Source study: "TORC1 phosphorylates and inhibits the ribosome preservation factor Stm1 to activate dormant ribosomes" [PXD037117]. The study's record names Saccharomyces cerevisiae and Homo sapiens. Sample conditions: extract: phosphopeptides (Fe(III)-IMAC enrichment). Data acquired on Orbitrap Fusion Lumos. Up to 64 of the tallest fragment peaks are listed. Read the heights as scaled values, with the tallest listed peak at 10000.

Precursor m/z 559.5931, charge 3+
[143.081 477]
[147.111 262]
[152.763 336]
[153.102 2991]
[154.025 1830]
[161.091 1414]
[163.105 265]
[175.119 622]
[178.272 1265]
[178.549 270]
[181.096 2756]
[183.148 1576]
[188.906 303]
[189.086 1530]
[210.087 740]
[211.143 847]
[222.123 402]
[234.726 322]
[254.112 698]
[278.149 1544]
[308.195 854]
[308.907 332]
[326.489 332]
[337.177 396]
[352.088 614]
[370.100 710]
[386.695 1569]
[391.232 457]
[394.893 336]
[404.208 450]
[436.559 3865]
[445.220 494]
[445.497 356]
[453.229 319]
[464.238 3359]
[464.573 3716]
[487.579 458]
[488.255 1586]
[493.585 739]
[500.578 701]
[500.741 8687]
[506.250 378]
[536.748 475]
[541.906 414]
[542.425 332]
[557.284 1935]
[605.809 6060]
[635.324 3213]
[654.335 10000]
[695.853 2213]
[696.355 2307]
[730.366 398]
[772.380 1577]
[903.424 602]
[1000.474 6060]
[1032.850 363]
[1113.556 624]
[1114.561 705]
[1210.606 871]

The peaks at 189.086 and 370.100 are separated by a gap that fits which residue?
The spacing comes out at 181.014. That corresponds to threonine (T) with phosphorylation, residue mass 181.014.

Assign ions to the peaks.
175.12 [y1]; 488.26 [y4]; 635.32 [y5]; 772.38 [y6]; 386.70 [y6++]; 903.42 [y7]; 1000.47 [y8]; 500.74 [y8++]; 1113.56 [y9]; 557.28 [y9++]; 1210.61 [y10]; 605.81 [y10++]; 654.34 [y11++]; 436.56 [y11+++]; 189.09 [b2]; 370.10 [b3]; 695.85 [y12-H3PO4++]; 352.09 [b3-H2O]; 161.09 [a2]; 183.15 [int. PL-CO]; 211.14 [int. PL]; 308.20 [int. PPL]; 696.36 [y12-H3PO4++ iso1]; 1114.56 [y9 iso1]

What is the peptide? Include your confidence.
TST[+79.9663]PPLPMHFNAQR, probability 95%